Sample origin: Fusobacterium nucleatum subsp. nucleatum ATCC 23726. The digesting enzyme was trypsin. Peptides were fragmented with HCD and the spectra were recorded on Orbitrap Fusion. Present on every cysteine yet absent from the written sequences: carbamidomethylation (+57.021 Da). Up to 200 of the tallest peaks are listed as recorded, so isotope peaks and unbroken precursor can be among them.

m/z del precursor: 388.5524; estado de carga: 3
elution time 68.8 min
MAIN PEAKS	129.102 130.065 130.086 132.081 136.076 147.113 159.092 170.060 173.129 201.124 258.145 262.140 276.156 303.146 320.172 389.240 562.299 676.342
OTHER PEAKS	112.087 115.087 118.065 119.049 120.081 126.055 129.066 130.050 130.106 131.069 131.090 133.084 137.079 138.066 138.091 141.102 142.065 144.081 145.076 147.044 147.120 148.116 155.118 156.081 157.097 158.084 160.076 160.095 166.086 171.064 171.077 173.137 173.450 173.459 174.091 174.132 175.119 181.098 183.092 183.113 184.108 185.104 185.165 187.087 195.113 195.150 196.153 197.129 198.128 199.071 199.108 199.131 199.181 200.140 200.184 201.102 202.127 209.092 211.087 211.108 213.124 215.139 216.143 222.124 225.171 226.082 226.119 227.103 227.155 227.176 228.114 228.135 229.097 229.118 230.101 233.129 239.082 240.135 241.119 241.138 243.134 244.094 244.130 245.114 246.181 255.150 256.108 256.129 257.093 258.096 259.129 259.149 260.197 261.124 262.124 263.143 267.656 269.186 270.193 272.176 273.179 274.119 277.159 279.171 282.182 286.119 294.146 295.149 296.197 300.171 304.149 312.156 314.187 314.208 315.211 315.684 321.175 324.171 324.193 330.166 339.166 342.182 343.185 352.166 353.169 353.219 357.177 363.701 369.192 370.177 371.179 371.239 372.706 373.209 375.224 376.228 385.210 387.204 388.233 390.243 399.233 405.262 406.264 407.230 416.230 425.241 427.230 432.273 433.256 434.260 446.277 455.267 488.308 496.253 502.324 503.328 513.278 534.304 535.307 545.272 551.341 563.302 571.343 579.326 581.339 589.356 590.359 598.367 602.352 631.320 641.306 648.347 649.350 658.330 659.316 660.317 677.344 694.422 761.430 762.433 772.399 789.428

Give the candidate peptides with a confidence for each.
YRIENLIDK (confidence 99%)

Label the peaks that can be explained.
mz,ion
147.11,y1
262.14,y2
375.22,y3
488.31,y4
602.35,y5
320.17,b2
433.26,b3
562.30,b4
676.34,b5
789.43,b6
129.10,y1-H2O
130.09,y1-NH3
244.13,y2-H2O
245.11,y2-NH3
303.15,b2-NH3
416.23,b3-NH3
545.27,b4-NH3
658.33,b5-H2O
659.32,b5-NH3
772.40,b6-NH3
405.26,a3
534.30,a4
648.35,a5
761.43,a6
339.17,IEN-H2O internal
357.18,IEN internal
399.23,RIE internal
513.28,RIEN internal
112.09,Imm-R-NH3
136.08,Imm-Y
131.09,y1-NH3 M+1
137.08,Imm-Y M+1
148.12,y1 M+1
263.14,y2 M+1
304.15,b2-NH3 M+1
321.18,b2 M+1
376.23,y3 M+1
406.26,a3 M+1
434.26,b3 M+1
535.31,a4 M+1
563.30,b4 M+1
649.35,a5 M+1
660.32,b5-NH3 M+1
677.34,b5 M+1
762.43,a6 M+1

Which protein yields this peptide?
Hypoxanthine phosphoribosyltransferase (hpt, D5RFY7), residues 3 to 11.

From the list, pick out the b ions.
b2, b3, b4, b5 and b6.

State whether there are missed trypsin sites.
The missed-cleavage count is 1, with no cut after R2.